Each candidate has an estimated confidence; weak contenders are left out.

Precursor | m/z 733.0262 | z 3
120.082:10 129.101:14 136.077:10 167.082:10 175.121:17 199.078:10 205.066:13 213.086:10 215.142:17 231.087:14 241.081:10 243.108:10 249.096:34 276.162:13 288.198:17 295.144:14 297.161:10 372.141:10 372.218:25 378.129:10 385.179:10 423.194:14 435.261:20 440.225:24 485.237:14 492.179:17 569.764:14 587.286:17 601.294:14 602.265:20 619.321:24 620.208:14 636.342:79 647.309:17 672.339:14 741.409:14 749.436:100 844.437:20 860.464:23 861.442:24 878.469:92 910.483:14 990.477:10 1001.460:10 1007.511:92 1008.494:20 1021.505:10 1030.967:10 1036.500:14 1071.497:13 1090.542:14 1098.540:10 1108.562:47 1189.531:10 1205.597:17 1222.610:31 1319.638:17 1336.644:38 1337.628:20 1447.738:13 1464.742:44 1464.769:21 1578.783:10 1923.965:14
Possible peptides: {"M[Oxidation]TENQIKNNTEELNSFIR": "confident"}
Modified residues: oxidation on M1; Elemental formula: C91H149N27O34S; Monoisotopic mass: 2196.0481 Da; Error: +3.9 ppm; Intensity explained: 59%; Backbone bonds with an ion: 12 of 17; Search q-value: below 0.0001; Species: Cyprinus carpio
Explained peaks:
120.082 10 imm. F
129.101 14 ?
136.077 10 ?
167.082 10 ?
175.121 17 y1
199.078 10 ?
205.066 13 ?
213.086 10 ?
215.142 17 ?
231.087 14 ?
241.081 10 ?
243.108 10 int NQ
249.096 34 ?
276.162 13 ?
288.198 17 y2
295.144 14 ?
297.161 10 ?
372.141 10 ?
372.218 25 ?
378.129 10 b3
385.179 10 ?
423.194 14 ?
435.261 20 ?
440.225 24 ?
485.237 14 int ENQI
492.179 17 b4
569.764 14 ?
587.286 17 ?
601.294 14 ?
602.265 20 ?
619.321 24 y5-NH3
620.208 14 ?
636.342 79 y5
647.309 17 ?
672.339 14 ?
741.409 14 ?
749.436 100 y6
844.437 20 y14-H2O²⁺
860.464 23 y7-H2O
861.442 24 y7-NH3
878.469 92 y7
910.483 14 y15²⁺
990.477 10 y8-NH3
1001.460 10 ?
1007.511 92 y8
1008.494 20 ?
1021.505 10 ?
1030.967 10 ?
1036.500 14 ?
1071.497 13 b9-H2O
1090.542 14 y9-H2O
1098.540 10 ?
1108.562 47 y9
1189.531 10 ?
1205.597 17 y10-NH3
1222.610 31 y10
1319.638 17 y11-NH3
1336.644 38 y11
1337.628 20 ?
1447.738 13 y12-NH3
1464.742 44 y12
1464.769 21 ?
1578.783 10 ?
1923.965 14 ?

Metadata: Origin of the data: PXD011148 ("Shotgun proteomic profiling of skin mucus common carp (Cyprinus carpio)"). The sample was obtained from Cyprinus carpio. Sample conditions: material: skin mucus; treatment: Ichthyophthirius multifiliis exposure by cohabitation; time: 9 days post-exposure; group: exposed 9 days. The protease used was trypsin. Source instrument: TripleTOF 5600.